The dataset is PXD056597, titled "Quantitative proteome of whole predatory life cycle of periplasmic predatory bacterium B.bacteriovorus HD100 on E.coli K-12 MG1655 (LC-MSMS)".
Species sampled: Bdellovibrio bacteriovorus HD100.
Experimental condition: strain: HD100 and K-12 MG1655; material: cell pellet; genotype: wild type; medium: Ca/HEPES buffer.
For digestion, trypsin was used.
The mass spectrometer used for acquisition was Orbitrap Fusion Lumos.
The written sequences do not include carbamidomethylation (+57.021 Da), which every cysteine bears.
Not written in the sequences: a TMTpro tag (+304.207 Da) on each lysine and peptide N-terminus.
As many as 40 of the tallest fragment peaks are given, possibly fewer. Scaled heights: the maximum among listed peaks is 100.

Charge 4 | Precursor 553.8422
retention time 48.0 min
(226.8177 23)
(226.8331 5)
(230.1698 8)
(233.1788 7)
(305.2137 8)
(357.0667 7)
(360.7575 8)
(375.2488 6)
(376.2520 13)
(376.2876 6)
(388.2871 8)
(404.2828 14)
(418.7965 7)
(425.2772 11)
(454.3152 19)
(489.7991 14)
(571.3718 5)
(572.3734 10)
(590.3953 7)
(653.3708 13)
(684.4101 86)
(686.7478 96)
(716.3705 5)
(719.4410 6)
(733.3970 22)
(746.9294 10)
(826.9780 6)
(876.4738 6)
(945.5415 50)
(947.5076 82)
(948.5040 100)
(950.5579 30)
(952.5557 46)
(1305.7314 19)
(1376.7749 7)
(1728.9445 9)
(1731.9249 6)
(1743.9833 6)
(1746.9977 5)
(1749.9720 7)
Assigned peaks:
- 305.21: whole tag
- 360.76: y3 2+
- 376.29: a1
- 404.28: b1
- 418.80: b2 2+
- 425.28: y4 2+
- 454.32: b3 2+
- 489.80: y5 2+
- 590.40: y2-NH3
- 653.37: y8 2+
- 746.93: b8 2+
- 1305.73: y8
- 1376.77: y9
Proposed sequence: VKAPTEEEIKR
Chance of being right: 99%
Could also be: n/a
Calculated monoisotopic mass: 2211.3409 Da; Precursor error: -0.5 ppm; Bond coverage: 6 of 10; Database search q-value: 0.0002; Source protein: peptidylprolyl isomerase (ppiC, Q6MRQ6); Location: 155-165; Organism: Bdellovibrio bacteriovorus; Measured neutral mass: 2211.340 Da; Order not fixed by the main ion series: P4-E6, I9-R11